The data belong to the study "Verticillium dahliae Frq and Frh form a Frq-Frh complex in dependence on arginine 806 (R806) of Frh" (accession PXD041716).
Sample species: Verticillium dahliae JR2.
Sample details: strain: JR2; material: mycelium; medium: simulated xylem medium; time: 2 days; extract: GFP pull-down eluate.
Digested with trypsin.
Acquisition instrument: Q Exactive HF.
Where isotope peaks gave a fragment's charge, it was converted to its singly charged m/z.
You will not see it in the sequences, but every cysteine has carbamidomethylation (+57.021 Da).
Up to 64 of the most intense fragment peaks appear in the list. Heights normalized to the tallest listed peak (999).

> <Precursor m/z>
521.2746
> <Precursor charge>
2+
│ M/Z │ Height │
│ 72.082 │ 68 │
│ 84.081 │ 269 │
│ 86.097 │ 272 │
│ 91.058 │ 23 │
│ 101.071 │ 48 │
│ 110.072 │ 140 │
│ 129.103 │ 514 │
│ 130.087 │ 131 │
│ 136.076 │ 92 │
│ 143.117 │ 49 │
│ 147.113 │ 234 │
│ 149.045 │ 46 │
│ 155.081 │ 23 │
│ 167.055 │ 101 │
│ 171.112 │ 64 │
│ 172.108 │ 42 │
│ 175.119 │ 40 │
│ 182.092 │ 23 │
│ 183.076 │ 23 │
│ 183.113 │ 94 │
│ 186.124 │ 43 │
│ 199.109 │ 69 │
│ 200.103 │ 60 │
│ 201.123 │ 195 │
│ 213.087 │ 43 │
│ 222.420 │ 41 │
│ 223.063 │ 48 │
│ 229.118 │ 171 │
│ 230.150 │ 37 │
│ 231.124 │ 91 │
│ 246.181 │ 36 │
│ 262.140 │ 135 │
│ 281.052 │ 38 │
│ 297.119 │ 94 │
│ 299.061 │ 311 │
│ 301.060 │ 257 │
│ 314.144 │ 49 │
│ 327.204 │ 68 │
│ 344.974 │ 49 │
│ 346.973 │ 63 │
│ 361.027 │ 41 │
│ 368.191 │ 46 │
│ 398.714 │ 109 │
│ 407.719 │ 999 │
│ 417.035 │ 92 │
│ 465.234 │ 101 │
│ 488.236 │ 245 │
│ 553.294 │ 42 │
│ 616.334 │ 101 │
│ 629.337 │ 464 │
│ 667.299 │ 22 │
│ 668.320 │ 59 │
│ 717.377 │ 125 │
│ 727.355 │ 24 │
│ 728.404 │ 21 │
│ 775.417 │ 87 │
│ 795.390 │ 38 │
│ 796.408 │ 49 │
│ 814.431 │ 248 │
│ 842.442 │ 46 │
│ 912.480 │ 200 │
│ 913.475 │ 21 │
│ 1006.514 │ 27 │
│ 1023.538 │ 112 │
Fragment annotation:
ion	m/z
y1	175.119
y5^2	231.124
y7	629.337
y8	728.404
y9	842.442
y10	913.475
b2	200.103
b3	314.144
b9	796.408
b2-H2O	182.092
b2-NH3	183.076
b3-NH3	297.119
a1	101.071
a2	172.108
imm(V)	72.082
Call: QANVPATGGAR (99%)
PTMs: none | Elemental formula: C42H72N16O15 | Calculated mass: 1040.5363 Da | Mass error: -1.6 ppm | Share of listed intensity explained: 15% | Backbone bonds with an ion: 7 of 10 | From protein: Mitochondrial acidic protein MAM33 (BJF96_g5772, A0A2J8C1J4) | Position in protein: 159-169 | Species: Verticillium dahliae | Observed mass: 1040.535 Da